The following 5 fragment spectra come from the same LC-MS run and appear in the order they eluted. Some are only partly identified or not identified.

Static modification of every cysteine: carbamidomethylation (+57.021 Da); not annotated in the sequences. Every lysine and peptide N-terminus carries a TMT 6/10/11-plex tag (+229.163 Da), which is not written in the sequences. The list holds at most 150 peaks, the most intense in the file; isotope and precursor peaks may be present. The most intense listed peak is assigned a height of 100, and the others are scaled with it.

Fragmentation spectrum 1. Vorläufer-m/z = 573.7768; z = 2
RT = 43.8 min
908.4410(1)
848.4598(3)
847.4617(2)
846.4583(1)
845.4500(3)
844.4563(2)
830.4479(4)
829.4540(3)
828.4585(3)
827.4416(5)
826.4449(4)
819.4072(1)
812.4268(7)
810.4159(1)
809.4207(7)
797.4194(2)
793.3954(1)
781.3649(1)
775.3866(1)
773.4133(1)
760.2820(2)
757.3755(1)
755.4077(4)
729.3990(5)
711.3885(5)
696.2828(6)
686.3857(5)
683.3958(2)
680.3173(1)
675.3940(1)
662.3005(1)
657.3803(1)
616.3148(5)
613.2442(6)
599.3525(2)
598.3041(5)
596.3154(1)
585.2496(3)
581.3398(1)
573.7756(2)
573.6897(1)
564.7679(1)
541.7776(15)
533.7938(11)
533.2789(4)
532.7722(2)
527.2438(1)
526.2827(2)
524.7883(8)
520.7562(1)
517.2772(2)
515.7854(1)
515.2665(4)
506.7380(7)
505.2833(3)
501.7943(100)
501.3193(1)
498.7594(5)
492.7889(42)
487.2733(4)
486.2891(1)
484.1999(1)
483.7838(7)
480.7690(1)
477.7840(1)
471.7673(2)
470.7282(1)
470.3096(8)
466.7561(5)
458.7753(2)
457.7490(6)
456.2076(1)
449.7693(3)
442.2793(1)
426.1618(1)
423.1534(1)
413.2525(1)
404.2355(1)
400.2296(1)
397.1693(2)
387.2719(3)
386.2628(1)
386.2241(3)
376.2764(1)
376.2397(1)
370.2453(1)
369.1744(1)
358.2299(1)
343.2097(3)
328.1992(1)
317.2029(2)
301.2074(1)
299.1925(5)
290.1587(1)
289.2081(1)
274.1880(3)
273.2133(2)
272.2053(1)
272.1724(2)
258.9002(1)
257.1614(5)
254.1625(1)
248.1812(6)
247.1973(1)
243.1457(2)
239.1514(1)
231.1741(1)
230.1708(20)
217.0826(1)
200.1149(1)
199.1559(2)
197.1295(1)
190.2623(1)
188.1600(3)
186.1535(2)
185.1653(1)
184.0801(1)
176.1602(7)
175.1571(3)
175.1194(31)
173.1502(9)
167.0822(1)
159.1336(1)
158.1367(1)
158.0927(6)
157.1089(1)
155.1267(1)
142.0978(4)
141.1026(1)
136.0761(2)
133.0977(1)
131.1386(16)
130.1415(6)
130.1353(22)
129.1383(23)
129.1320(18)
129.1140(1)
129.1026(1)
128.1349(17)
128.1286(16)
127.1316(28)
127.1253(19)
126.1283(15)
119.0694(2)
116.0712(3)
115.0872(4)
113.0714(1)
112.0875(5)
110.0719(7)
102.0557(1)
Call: S[Phospho]SEM[Oxidation]LVR
Certainty: 0.55
Next best: SS[Phospho]EM[Oxidation]LVR [0.45]
The site of the modification is ambiguous.
From protein: Kinesin light chain 2 (Klc2, O88448)
Observed mass: 1145.539 Da
Peak assignments (top candidate):
mz,ion
175.1194,y1
127.1316,tag reporter
129.1383,tag reporter
130.1353,tag reporter
230.1708,cleaved tag
127.1253,tag reporter
129.1320,tag reporter
128.1349,tag reporter
131.1386,tag reporter
128.1286,tag reporter
541.7776,precursor-CH4SO²⁺
126.1283,tag reporter
524.7883,precursor-H3PO4²⁺
470.3096,y4-CH4SO
158.0927,y1-NH3
130.1415,tag reporter
696.2828,b4-CH4SO
613.2442,b3
257.1614,y2-NH3
112.0875,immonium R-NH3
686.3857,y6-CH4SO
515.2665,b3-H3PO4
387.2719,y3
386.2241,b2-H3PO4
585.2496,a3
274.1880,y2
599.3525,y5-CH4SO
397.1693,b1
517.2772,y4-NH3
573.7756,precursor²⁺
760.2820,b4
484.1999,b2
369.1744,a1
662.3005,b4-H3PO4
231.1741,cleaved tag 13C
370.2453,y3-NH3
102.0557,immonium E
775.3866,b5-H3PO4
157.1089,y1-H2O
456.2076,a2
564.7679,precursor-H2O²⁺
129.1140,immonium R

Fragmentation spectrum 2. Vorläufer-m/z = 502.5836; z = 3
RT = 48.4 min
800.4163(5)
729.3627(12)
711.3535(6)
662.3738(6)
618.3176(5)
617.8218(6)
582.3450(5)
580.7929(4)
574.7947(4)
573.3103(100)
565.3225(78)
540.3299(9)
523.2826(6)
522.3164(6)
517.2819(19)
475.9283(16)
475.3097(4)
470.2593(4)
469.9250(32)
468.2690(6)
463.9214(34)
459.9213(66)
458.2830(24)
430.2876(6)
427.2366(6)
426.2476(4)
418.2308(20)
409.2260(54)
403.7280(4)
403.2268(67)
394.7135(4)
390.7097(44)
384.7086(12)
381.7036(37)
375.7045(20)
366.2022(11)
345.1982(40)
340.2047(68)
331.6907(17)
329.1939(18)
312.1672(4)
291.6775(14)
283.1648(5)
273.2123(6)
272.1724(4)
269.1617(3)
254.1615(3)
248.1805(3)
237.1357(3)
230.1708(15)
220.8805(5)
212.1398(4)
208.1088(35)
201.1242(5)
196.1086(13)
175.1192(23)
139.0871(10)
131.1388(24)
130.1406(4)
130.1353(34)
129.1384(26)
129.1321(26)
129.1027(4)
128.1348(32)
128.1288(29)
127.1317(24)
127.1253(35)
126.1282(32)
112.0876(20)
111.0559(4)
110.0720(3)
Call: DLDSS[Phospho]PPRGPR
Certainty: 0.70
Next best: DLDS[Phospho]SPPRGPR [0.30]
The site of the modification is ambiguous.
From protein: Enkurin domain-containing protein 1 (Enkd1, Q7TSV9)
Observed mass: 1504.729 Da
Peak assignments (top candidate):
mz,ion
573.3103,b3
565.3225,y5-NH3
340.2047,y6²⁺
345.1982,b1
127.1253,tag reporter
130.1353,tag reporter
469.9250,precursor-H3PO4³⁺
126.1282,tag reporter
128.1348,tag reporter
128.1288,tag reporter
129.1321,tag reporter
129.1384,tag reporter
131.1388,tag reporter
127.1317,tag reporter
458.2830,b2
175.1192,y1
418.2308,y8-H3PO4²⁺
112.0876,immonium R-NH3
329.1939,y3
331.6907,y6-NH3²⁺
230.1708,cleaved tag
291.6775,y5²⁺
729.3627,b5-H3PO4
662.3738,y6-NH3
430.2876,a2
468.2690,y4-NH3
582.3450,y5
283.1648,y5-NH3²⁺
272.1724,y2
312.1672,y3-NH3
470.2593,precursor-H3PO4³⁺ 13C
130.1406,tag reporter
254.1615,y2-H2O

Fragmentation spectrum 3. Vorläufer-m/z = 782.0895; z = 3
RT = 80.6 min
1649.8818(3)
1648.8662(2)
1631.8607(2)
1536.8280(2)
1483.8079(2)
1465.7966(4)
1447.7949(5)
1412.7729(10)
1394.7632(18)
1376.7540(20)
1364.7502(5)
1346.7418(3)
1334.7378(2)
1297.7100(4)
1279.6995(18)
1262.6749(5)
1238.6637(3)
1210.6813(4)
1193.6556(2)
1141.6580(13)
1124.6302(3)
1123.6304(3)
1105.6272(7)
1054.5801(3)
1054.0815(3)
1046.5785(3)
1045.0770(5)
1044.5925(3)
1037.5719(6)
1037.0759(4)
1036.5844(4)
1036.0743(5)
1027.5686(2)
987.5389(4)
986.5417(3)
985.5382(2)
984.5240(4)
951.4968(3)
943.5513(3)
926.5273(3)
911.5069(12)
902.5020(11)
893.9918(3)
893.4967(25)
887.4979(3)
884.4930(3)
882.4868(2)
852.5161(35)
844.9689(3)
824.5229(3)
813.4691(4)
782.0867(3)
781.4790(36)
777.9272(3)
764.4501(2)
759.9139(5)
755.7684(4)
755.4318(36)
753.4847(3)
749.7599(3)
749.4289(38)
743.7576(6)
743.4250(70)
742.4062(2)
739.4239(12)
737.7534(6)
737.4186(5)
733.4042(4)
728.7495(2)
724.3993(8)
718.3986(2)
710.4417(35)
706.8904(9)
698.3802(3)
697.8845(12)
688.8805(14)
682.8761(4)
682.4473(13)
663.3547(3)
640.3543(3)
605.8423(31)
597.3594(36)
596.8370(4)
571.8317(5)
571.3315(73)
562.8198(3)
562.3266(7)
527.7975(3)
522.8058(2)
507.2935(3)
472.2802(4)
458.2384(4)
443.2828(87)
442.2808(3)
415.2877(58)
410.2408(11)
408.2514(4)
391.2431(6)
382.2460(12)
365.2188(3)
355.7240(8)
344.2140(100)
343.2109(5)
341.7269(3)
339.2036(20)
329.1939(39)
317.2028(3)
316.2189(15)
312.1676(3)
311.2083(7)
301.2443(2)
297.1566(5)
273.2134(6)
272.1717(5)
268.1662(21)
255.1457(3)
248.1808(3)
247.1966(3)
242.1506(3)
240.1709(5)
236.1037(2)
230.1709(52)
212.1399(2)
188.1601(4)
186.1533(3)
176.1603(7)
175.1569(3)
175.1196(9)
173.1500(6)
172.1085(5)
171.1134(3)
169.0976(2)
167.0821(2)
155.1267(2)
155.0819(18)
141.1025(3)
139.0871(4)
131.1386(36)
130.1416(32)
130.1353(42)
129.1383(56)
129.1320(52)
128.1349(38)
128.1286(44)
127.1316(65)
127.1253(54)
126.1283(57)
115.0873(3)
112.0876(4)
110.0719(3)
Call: NVPGLAAPSS[Phospho]PTQKEGPR
Certainty: 0.99
Next best: none in contention
Formula: C93[13C]8H169N26[15N]2O33P
Matched intensity: 71%
From protein: Serine/threonine-protein phosphatase 6 regulatory subunit 2 (Ppp6r2, Q8R3Q2)
Observed mass: 2343.247 Da
Peak assignments:
mz,ion
344.2140,b1
443.2828,b2
571.3315,y8²⁺
127.1316,tag reporter
415.2877,a2
126.1283,tag reporter
129.1383,tag reporter
127.1253,tag reporter
129.1320,tag reporter
230.1709,cleaved tag
128.1286,tag reporter
130.1353,tag reporter
329.1939,y3
749.4289,precursor-H3PO4³⁺
128.1349,tag reporter
597.3594,b4
131.1386,tag reporter
852.5161,b7
710.4417,b5
130.1416,tag reporter
605.8423,y9-H3PO4²⁺
268.1662,internal-PGL
339.2036,internal-PGLA
1394.7632,y11-H3PO4
155.0819,internal-PG
316.2189,a1
1141.6580,y8
682.4473,a5
697.8845,y11-H3PO4²⁺
902.5020,y16-H3PO4²⁺
410.2408,internal-PGLAA
175.1196,y1
562.3266,y8-H2O²⁺
1105.6272,b10-H3PO4
272.1717,y2
571.8317,y8²⁺ 13C
112.0876,immonium R-NH3
733.4042,y12-H3PO4²⁺
1465.7966,y12-H3PO4
1210.6813,y9-H3PO4
408.2514,y5²⁺
1297.7100,y10-H3PO4
458.2384,y4
813.4691,internal-PTQKE
472.2802,y6²⁺
312.1676,y3-NH3
824.5229,a7
255.1457,y2-NH3
749.7599,precursor-H3PO4³⁺ 13C
1124.6302,y8-NH3
782.0867,precursor³⁺
951.4968,y16²⁺
943.5513,y6
562.8198,y8-NH3²⁺
926.5273,y6-NH3
171.1134,internal-GL
698.3802,y11-H3PO4²⁺ 13C
242.1506,internal-GLA
141.1025,internal-AP-CO
507.2935,internal-PGLAAP
1536.8280,y13-H3PO4
169.0976,internal-AP
764.4501,b6-NH3
1027.5686,y7-NH3
522.8058,y7²⁺

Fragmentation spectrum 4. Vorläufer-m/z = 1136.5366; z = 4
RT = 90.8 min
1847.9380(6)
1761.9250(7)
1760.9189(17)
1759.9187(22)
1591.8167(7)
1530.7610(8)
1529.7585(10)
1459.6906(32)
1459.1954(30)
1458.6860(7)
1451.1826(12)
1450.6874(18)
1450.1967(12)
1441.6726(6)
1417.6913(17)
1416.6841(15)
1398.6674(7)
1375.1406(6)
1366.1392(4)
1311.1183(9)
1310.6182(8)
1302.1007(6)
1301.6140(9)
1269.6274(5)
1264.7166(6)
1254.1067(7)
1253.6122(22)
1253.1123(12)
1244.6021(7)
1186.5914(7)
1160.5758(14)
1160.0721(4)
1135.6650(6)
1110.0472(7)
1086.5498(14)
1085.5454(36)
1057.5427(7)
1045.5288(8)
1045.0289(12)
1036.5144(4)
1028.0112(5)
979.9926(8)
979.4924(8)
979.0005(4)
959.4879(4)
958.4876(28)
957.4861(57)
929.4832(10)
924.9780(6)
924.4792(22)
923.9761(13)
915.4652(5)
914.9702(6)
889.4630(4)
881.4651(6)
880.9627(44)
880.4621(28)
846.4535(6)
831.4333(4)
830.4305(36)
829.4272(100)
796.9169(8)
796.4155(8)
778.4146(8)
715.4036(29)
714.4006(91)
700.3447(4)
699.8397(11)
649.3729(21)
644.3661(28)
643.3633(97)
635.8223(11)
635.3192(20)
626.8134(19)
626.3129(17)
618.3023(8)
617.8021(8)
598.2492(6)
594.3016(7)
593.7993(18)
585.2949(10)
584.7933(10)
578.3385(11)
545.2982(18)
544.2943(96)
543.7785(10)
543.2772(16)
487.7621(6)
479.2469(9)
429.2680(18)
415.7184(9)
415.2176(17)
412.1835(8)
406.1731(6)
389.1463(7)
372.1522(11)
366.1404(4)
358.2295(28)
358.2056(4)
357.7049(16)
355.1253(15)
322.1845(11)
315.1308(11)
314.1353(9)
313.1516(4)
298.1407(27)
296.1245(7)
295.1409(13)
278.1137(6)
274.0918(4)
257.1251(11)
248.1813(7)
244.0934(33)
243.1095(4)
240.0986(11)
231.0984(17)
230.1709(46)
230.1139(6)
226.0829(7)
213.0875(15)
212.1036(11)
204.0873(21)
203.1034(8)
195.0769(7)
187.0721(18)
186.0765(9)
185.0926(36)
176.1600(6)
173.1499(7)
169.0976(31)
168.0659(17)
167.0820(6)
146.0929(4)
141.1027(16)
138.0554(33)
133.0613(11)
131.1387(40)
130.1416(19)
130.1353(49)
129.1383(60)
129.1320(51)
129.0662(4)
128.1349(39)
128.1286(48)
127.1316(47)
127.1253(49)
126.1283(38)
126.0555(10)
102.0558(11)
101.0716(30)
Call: QADVADQQTTELPAENGETENQSPAS[Phospho]EEEKEAKSD
Certainty: 0.99
Next best: none in contention
Formula: C175[13C]12H300N46[15N]3O79P
Matched intensity: 73%
From protein: Non-histone chromosomal protein HMG-14 (Hmgn1, P18608)
Observed mass: 4542.117 Da
Peak assignments:
mz,ion
829.4272,b6
643.3633,b4
544.2943,b3
714.4006,b5
129.1383,tag reporter
957.4861,b7
129.1320,tag reporter
130.1353,tag reporter
127.1253,tag reporter
128.1286,tag reporter
127.1316,tag reporter
230.1709,cleaved tag
880.9627,y12-H3PO4²⁺ 13C
131.1387,tag reporter
128.1349,tag reporter
126.1283,tag reporter
185.0926,internal-SP
1085.5454,b8
830.4305,b6 13C
244.0934,internal-DQ
169.0976,internal-PA
101.0716,immonium Q
715.4036,b5 13C
880.4621,y12-H3PO4²⁺
358.2295,b1
958.4876,b7 13C
644.3661,b4 13C
298.1407,internal-PAE
1759.9187,y12-H3PO4
924.4792,y13-H3PO4²⁺ 13C
1253.6122,y19-H3PO4²⁺ 13C
649.3729,y4
130.1416,tag reporter
187.0721,internal-AD
545.2982,b3 13C
429.2680,b2
1417.6913,b11 13C
1760.9189,y12-H3PO4 13C
231.0984,internal-TE
141.1027,internal-PA-CO
1416.6841,b11
213.0875,internal-TE-H2O
1086.5498,b8 13C
923.9761,y13-H3PO4²⁺
295.1409,internal-QSP-H2O
1253.1123,y19-H3PO4²⁺
1045.0289,y15-H3PO4²⁺
257.1251,internal-QQ
212.1036,internal-QT-H2O
102.0558,immonium E
315.1308,internal-ADQ
578.3385,y3
372.1522,internal-DQQ
1529.7585,b12
412.1835,internal-PAEN
796.4155,y10-H3PO4²⁺
778.4146,y5
1045.5288,y15-H3PO4²⁺ 13C
796.9169,y10-H3PO4²⁺ 13C
1530.7610,b12 13C
203.1034,internal-TT
1398.6674,b11-H2O
1057.5427,a8
1186.5914,b9
1591.8167,y10-H3PO4
1458.6860,y23-H3PO4²⁺
1761.9250,y12-H3PO4 13C2
1254.1067,y19-H3PO4²⁺ 13C2
598.2492,internal-PAENGE
167.0820,internal-SP-H2O
230.1139,internal-QT
924.9780,y13-H3PO4²⁺ 13C2
1264.7166,y7
881.4651,y12-H3PO4²⁺ 13C2
1269.6274,b10-H2O
1160.0721,y17-H3PO4²⁺
959.4879,b7 13C2
243.1095,internal-NQ
313.1516,internal-QSP
831.4333,b6 13C2

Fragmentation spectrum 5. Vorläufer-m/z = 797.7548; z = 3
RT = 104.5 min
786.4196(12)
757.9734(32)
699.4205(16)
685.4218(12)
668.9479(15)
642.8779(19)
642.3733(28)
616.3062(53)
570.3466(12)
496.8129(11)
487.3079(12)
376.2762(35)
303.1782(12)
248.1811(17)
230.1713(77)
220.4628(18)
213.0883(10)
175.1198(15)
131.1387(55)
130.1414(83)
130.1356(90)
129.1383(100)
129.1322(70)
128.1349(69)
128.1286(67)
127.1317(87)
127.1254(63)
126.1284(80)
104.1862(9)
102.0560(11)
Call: YIKEFGSLPTT[Phospho]PSEQR
Certainty: 0.70
Next best: YIKEFGSLPT[Phospho]TPSEQR [0.20]
The site of the modification is ambiguous.
From protein: Syntaxin-7 (Stx7, O70439)
Observed mass: 2390.243 Da
Peak assignments (top candidate):
mz,ion
129.1383,tag reporter
130.1356,tag reporter
127.1317,tag reporter
130.1414,tag reporter
126.1284,tag reporter
230.1713,cleaved tag
129.1322,tag reporter
128.1349,tag reporter
128.1286,tag reporter
127.1254,tag reporter
131.1387,tag reporter
616.3062,y5
642.3733,b7²⁺
642.8779,b7²⁺ 13C
175.1198,y1
570.3466,b5²⁺
303.1782,y2
496.8129,b4²⁺
102.0560,immonium E

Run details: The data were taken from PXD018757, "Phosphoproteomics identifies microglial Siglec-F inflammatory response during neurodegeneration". Derived from Mus musculus. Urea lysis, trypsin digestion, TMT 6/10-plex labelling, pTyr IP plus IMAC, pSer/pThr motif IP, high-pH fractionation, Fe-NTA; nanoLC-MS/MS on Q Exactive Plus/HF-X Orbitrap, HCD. The peptides come from proteins digested with trypsin. The technique used to fragment the peptides was HCD.